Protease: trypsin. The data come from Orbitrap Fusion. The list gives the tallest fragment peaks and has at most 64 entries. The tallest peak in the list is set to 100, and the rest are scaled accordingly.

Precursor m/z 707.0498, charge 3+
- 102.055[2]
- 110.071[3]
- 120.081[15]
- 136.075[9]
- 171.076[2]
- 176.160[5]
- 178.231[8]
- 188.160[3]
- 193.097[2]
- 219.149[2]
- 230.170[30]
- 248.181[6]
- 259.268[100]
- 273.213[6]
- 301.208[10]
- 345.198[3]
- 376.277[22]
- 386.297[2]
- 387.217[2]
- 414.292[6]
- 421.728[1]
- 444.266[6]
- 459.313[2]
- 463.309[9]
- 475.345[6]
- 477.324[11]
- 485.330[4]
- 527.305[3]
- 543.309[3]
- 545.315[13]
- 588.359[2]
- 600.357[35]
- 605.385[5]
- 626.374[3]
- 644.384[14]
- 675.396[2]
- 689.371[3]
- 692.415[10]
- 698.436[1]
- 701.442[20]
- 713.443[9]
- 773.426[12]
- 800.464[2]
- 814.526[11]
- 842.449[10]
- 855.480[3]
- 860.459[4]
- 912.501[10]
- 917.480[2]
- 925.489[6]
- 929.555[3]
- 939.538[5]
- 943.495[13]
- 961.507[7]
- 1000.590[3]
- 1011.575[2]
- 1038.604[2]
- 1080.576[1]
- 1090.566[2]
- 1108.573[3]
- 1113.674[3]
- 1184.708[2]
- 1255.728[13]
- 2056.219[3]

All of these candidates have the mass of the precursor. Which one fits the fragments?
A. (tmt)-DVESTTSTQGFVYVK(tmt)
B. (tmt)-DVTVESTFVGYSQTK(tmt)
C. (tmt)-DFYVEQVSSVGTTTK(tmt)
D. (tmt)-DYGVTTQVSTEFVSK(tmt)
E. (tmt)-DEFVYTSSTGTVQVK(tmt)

The answer is B. Per candidate, the matched b and y ions number 4 for A, 15 for B, 3 for C, 4 for D and 3 for E.

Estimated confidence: firm
Fragment matches: 102.055 (imm. E), 120.081 (imm. F), 136.075 (imm. Y), 230.170 (whole tag), 345.198 (b1), 376.277 (y1), 444.266 (b2), 459.313 (y2-H2O), 477.324 (y2), 527.305 (b3-H2O), 545.315 (b3), 588.359 (y3-NH3), 605.385 (y3), 626.374 (b4-H2O), 644.384 (b4), 692.415 (y4), 773.426 (b5), 842.449 (b6-H2O), 855.480 (y5), 860.459 (b6), 912.501 (y6), 943.495 (b7-H2O), 961.507 (b7), 1011.575 (y7), 1080.576 (a8), 1090.566 (b8-H2O), 1108.573 (b8)
Likely interfering peptide: (tmt)-ALADLPEVK(tmt) [z=2] - 414.292 (b2), 475.345 (y2), 485.330 (b3), 600.357 (b4), 701.442 (y4), 713.443 (b5), 814.526 (y5), 929.555 (y6), 939.538 (b7), 1000.590 (y7), 1038.604 (b8), 1113.674 (y8)